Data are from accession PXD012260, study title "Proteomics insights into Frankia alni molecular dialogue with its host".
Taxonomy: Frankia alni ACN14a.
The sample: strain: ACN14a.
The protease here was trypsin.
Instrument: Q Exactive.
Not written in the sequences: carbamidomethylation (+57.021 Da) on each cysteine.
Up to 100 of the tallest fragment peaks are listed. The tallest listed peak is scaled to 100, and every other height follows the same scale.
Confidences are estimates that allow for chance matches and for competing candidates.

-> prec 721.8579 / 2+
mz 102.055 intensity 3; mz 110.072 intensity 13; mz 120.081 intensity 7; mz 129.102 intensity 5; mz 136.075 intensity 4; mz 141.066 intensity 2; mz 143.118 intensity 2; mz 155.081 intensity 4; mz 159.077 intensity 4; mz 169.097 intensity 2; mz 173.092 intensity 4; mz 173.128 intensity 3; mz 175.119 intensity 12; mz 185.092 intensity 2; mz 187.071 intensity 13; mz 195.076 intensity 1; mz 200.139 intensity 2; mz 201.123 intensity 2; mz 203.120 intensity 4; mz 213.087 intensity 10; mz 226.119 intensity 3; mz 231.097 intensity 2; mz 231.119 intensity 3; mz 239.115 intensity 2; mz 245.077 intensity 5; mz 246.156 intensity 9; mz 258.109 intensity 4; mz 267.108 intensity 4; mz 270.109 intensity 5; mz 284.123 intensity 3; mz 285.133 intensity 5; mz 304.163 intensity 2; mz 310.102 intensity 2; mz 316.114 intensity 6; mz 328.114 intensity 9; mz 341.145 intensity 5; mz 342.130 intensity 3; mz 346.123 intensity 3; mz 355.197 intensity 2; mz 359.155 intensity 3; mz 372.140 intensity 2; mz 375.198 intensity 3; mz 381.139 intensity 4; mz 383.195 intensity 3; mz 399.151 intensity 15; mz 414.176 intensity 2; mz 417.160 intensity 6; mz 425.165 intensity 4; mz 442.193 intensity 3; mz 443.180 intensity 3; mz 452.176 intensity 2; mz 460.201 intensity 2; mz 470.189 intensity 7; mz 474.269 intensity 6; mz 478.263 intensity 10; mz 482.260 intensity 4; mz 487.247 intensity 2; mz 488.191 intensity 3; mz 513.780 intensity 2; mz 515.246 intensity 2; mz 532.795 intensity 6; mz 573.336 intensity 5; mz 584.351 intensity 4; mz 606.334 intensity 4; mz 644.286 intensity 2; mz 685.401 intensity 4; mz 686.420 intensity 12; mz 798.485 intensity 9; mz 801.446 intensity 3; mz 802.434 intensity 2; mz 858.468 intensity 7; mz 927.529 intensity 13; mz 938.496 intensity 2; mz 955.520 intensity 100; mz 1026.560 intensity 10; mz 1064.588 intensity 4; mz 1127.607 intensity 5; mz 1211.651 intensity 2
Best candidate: ADETAPGDLVVEAR [very high, 99%]
Mods: none; Elemental formula: C60H99N17O24; Calculated monoisotopic mass: 1441.7049 Da; Error: -2.5 ppm; Bonds covered: 12 of 13; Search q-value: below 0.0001; Protein match: Branched-chain amino acid transport protein (ABC superfamily, atp_bind) (braF, Q0RSQ9); Protein's organism: Frankia alni; Order taken from the database: A1-D2
Ions assigned:
955.52: y9
399.15: b4-H2O
187.07: b2
686.42: y6
175.12: y1
213.09: internal ET-H2O
1026.56: y10
478.26: y9(2+)
328.11: internal DET-H2O
246.16: y2
470.19: b5-H2O
858.47: y8
316.11: b3
417.16: b4
474.27: y4
270.11: internal PGD
1127.61: y11
341.15: internal APGD
573.34: y5
245.08: internal DE
159.08: a2
155.08: internal PG
173.09: internal TA
482.26: internal PGDLV
346.12: internal DET
383.20: internal PGDL
226.12: internal APG
375.20: y3
102.06: imm(E)
801.45: y7
513.78: y10(2+)
231.10: internal ET
938.50: y9-NH3
169.10: internal AP